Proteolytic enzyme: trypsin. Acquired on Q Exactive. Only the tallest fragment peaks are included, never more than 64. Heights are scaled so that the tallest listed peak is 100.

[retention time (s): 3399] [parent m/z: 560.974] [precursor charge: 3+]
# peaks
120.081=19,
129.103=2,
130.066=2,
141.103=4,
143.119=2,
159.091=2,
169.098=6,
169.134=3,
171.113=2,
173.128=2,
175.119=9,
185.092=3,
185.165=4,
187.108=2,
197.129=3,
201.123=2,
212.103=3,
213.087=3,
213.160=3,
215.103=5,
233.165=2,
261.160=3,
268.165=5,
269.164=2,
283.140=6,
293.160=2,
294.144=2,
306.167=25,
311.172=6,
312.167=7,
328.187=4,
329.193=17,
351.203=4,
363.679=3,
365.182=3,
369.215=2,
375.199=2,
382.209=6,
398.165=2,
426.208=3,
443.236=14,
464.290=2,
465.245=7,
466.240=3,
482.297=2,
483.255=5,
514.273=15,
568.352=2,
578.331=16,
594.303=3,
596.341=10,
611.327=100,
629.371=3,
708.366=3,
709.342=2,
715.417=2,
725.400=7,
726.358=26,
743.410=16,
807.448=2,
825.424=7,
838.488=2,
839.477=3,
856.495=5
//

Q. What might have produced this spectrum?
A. NPVATLFLVDPANPGR
Assignment confidence: very high, 99%
Also possible: none found

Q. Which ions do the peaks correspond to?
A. 611.327 y6+, 726.358 y7+, 306.167 y6++, 120.081 imm F, 329.193 y3+, 743.410 b7+, 578.331 b6-H2O+, 514.273 y5+, 443.236 y4+, 596.341 b6+, 175.119 y1+, 725.400 b7-H2O+, 465.245 b5-H2O+, 312.167 y3-NH3+, 825.424 y8+, 169.098 PA internal, 311.172 b3+, 382.209 b4+, 283.140 PAN internal, 483.255 b5+, 856.495 b8+, 268.165 PVA internal, 215.103 VD internal, 185.165 LV-CO internal, 141.103 PA-CO internal, 328.187 LVD internal, 197.129 PV internal, 212.103 b2+, 594.303 y6-NH3+, 185.092 DP-CO internal, 169.134 PV-CO internal, 213.160 LV internal, 426.208 y4-NH3+, 363.679 y7++, 213.087 DP internal, 261.160 LF internal, 629.371 PVATLF internal, 365.182 b4-NH3+, 838.488 b8-H2O+, 293.160 b3-H2O+, 294.144 b3-NH3+, 233.165 LF-CO internal, 398.165 DPAN internal, 369.215 PVAT internal, 187.108 VD-CO internal, 171.113 VA internal, 482.297 PVATL internal, 143.119 VA-CO internal, 715.417 a7+

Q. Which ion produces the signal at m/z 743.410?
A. You are looking at b7+ at m/z 743.410, which corresponds to the first 7 residues (NPVATLF), charge 1+.

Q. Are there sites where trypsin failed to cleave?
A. Missed sites: 0.

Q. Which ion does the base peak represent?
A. m/z 611.327 is y6+: the last 6 residues (PANPGR), charge 1+.

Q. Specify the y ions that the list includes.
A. y1, y3, y4, y5, y6, y7 and y8.